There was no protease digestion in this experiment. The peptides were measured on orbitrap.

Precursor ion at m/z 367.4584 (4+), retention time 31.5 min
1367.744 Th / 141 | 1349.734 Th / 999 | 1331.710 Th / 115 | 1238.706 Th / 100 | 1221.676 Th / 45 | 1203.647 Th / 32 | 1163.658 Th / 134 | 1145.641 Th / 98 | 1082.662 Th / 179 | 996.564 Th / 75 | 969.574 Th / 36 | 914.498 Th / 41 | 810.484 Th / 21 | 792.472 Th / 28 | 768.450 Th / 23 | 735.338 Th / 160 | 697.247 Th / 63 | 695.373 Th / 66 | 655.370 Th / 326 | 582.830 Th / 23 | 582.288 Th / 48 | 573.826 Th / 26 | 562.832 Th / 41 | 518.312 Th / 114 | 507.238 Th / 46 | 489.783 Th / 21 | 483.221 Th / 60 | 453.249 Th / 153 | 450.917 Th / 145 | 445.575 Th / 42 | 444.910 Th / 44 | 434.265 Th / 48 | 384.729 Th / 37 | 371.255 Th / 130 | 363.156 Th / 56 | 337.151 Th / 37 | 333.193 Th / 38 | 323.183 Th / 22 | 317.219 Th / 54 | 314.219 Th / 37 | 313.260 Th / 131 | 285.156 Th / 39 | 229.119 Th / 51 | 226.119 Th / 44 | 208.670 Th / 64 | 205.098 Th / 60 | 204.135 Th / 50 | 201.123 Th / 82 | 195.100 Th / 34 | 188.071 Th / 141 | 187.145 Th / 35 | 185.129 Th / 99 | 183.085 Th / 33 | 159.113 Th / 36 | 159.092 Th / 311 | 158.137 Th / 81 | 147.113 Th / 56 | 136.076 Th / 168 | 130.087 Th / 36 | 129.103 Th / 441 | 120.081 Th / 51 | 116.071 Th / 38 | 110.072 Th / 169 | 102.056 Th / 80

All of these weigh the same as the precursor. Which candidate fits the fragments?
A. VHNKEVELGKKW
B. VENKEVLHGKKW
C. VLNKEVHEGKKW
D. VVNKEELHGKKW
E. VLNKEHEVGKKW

Chosen: B (VENKEVLHGKKW).

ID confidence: 99%
Peak assignments: {"102.06": "immonium E", "110.07": "immonium H", "159.09": "immonium W", "201.12": "a2", "205.10": "y1", "229.12": "b2", "314.22": "internal-GKK", "323.18": "internal-HGK", "333.19": "y2", "384.73": "y6++", "434.27": "y7++", "453.25": "b4-H2O", "489.78": "y8-H2O++", "518.31": "y4", "562.83": "y9++", "582.29": "b5-H2O", "655.37": "y5", "768.45": "y6", "996.56": "y8", "1221.68": "y10-NH3", "1238.71": "y10", "1349.73": "y11-H2O", "1367.74": "y11"}